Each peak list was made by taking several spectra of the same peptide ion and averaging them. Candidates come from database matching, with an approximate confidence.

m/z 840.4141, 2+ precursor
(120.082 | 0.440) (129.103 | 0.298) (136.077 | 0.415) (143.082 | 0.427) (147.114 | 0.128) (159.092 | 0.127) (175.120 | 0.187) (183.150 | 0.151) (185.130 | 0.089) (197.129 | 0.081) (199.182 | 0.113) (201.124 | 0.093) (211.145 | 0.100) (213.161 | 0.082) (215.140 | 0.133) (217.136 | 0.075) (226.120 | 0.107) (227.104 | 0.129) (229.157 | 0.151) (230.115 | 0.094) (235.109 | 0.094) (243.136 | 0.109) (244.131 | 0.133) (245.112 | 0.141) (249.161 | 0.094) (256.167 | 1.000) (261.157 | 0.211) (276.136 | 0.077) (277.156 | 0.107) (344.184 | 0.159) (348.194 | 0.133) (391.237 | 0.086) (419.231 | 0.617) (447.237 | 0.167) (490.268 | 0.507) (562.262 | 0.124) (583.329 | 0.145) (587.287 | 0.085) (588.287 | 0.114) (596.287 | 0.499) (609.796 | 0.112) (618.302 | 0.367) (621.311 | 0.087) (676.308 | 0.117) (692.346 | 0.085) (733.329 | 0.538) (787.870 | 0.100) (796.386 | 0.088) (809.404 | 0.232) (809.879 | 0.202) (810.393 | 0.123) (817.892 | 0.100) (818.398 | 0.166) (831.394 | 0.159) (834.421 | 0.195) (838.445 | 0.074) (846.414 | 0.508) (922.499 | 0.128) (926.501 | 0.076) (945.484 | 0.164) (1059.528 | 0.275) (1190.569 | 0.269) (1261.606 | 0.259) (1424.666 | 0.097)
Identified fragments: y1 +K (147.11), y2 +N (261.16), y3 +W (447.24), y4 +D (562.26), y5 +N (676.31), y6 +G (733.33), y7 +L (846.41), y8 +V (945.48), y9 +N (1059.53), y10 +M (1190.57), y11 +A (1261.61), y12 +Y (1424.67), b1 +[Carbamyl]-V (143.08), b2 +L (256.17), b3 +Y (419.23), b4 +A (490.27), b5 +M (621.31), b7 +NV (834.42), y1-H2O (129.10), y2-NH3 (244.13), a3 (391.24), int VL (213.16), int YA (235.11), int LY-CO (249.16), int LY (277.16), int LYA (348.19), imm Y (136.08), imm W (159.09)
Possible peptides: {"[Carbamyl]-VLYAMNVLGNDWNK": "99%"}
Elemental formula: C75H114N20O22S | Intensity explained: 58% | Backbone bonds with an ion: 13 of 13 | Protein match: DNA gyrase subunit A (gyrA, P0AES4) | Order taken from the database: none

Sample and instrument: The biological source of the sample is Escherichia coli. Precursor fragmentation: HCD.